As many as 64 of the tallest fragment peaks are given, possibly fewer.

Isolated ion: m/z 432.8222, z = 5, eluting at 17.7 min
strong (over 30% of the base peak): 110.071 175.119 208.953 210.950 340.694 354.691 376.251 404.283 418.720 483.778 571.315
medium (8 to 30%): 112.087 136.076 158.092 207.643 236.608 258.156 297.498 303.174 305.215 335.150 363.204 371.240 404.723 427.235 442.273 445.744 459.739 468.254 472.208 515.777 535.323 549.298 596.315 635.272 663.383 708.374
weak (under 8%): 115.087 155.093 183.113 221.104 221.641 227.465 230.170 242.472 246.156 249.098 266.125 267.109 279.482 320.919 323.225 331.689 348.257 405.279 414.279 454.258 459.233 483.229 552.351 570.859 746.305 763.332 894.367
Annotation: 110.071: imm(H), 112.087: imm(R-NH3), 158.092: y1-NH3, 175.119: y1, 221.641: b1++, 279.482: b4+++, 305.215: tag ion, 354.691: b3++, 414.279: a1, 418.720: b4++, 442.273: b1, 459.739: b5-NH3++, 468.254: b5++, 571.315: b2, 708.374: b3
Top candidate: (tmtpro)-HEHQVM(ox)LM(ox)RQDLMR
Est. probability: 45%
Runners-up: (tmtpro)-HEHQVM(ox)LMRQDLM(ox)R (confidence 30%); (tmtpro)-HEHQVMLM(ox)RQDLM(ox)R (confidence 25%)
Protein: Non-POU domain-containing octamer-binding protein (NONO, Q15233) | Residues: 305-318

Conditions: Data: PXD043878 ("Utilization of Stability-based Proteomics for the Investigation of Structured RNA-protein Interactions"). Species sampled: Homo sapiens. Sample details: strain: LNCaP; material: nuclear lysate. Digestion of the proteins employed trypsin. Spectra were acquired by HCD fragmentation; the instrument was Orbitrap Exploris 480.